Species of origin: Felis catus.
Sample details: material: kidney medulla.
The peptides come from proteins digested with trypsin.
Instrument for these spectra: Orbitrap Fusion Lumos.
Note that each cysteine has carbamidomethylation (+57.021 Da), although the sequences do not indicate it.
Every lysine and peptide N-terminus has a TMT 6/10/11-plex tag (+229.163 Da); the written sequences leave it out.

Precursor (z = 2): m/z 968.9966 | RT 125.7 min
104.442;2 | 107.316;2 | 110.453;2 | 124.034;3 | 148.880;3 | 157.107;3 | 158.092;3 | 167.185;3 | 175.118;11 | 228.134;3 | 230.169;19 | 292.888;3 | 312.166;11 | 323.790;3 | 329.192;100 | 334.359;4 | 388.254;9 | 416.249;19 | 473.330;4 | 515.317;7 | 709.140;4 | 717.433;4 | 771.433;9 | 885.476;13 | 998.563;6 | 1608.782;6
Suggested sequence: WVQQNIAYFGGDPGR
Estimated confidence: 0.99
Theoretical neutral mass: 1935.9794 Da
Precursor error: -0.4 ppm
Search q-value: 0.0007
Peaks accounted for:
175.12 → y1
329.19 → y3
416.25 → b1
515.32 → b2
771.43 → b4
885.48 → b5
998.56 → b6
157.11 → y1-H2O
158.09 → y1-NH3
312.17 → y3-NH3
388.25 → a1
228.13 → VQ internal
230.17 → intact tag